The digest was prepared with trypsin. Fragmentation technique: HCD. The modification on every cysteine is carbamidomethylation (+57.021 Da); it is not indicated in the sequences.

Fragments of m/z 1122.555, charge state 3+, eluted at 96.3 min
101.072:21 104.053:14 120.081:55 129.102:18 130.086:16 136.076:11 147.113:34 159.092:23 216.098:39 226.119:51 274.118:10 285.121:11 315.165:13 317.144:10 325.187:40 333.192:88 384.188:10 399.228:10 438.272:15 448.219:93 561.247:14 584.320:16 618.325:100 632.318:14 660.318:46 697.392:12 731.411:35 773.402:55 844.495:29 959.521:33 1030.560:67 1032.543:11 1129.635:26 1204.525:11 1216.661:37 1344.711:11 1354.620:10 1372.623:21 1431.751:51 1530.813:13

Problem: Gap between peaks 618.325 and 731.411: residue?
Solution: Difference 113.086, in line with leucine or isoleucine (L/I) (residue mass 113.084).

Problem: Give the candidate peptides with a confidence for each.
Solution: FGMPQVLGSDN[Deamidated]GPAFTSQVSQSVADLLGIDWK (fairly high, 90%)

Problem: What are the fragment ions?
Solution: 618.325 y5, 448.219 y3, 333.192 y2, 1030.560 y9, 120.081 imm. F, 773.402 b7, 1431.751 y13, 226.119 internal PQ, 660.318 b6, 325.187 internal PQV, 216.098 y3-NH3^2, 1216.661 y11, 731.411 y6, 147.113 y1, 959.521 y8, 844.495 y7, 1129.635 y10, 159.092 imm. W, 101.072 imm. Q, 1372.623 b14, 129.102 y1-H2O, 130.086 y1-NH3, 438.272 internal PQVL, 561.247 b5, 104.053 imm. M, 1530.813 y14, 315.165 internal SQV, 1204.525 b12, 1344.711 y12, 317.144 internal TSQ, 1354.620 b14-H2O

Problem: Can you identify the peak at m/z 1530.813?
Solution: Assignment for m/z 1530.813: y14, i.e. the last 14 residues (VSQSVADLLGIDWK), charge 1+.

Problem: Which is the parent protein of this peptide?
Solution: Gag-Pol polyprotein (A0A240FAT1, Mus musculus), residues 1504 to 1535 (other genes whose proteins hold it: 6).